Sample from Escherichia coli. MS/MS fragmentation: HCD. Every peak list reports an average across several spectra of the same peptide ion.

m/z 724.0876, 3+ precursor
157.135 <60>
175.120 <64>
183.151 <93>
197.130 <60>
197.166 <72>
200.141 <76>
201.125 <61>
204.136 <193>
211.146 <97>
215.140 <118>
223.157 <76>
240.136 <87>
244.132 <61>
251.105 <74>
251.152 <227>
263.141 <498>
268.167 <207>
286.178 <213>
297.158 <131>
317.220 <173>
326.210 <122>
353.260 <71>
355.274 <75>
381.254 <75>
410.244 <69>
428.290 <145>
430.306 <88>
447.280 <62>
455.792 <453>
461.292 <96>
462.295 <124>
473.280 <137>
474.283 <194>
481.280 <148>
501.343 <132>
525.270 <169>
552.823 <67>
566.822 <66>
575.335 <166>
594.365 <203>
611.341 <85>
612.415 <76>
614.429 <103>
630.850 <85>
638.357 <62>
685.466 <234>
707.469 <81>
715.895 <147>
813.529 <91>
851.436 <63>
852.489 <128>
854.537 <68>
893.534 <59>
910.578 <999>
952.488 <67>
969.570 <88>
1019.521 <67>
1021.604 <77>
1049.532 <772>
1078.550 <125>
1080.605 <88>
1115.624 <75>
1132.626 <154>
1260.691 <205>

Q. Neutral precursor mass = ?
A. The expression (m/z − 1.00728) × 3 evaluates to 2169.241 Da.

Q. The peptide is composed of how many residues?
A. 19 residues.

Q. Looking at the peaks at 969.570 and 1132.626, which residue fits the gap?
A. Gap: 163.056 | Match: tyrosine (Y) | Residue mass: 163.063

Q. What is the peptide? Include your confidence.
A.
1. KLIEKIEDYQPQALAILGK 99%

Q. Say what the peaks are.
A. y2 at 204.136 | internal-PQA at 297.158 | y3 at 317.220 | b3 at 355.274 | internal-PQAL at 410.244 | y4 at 430.306 | y9-NH3++ at 447.280 | y9++ at 455.792 | internal-PQALA at 481.280 | y5 at 501.343 | b9++ at 566.822 | internal-PQALAI at 594.365 | b5 at 612.415 | y6 at 614.429 | b10++ at 630.850 | y7 at 685.466 | y8 at 813.529 | b7 at 854.537 | y9 at 910.578 | b8 at 969.570 | b9 at 1132.626 | b10 at 1260.691

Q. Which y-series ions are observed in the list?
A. y2, y3, y4, y5, y6, y7, y8 and y9.

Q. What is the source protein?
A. G/U mismatch-specific DNA glycosylase (mug, P0A9H1), residues 91 to 109.

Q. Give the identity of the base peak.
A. The m/z 910.578 peak is y9, meaning the last 9 residues (PQALAILGK), charge 1+.

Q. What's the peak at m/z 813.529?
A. That's y8 at m/z 813.529, in other words the last 8 residues (QALAILGK), charge 1+.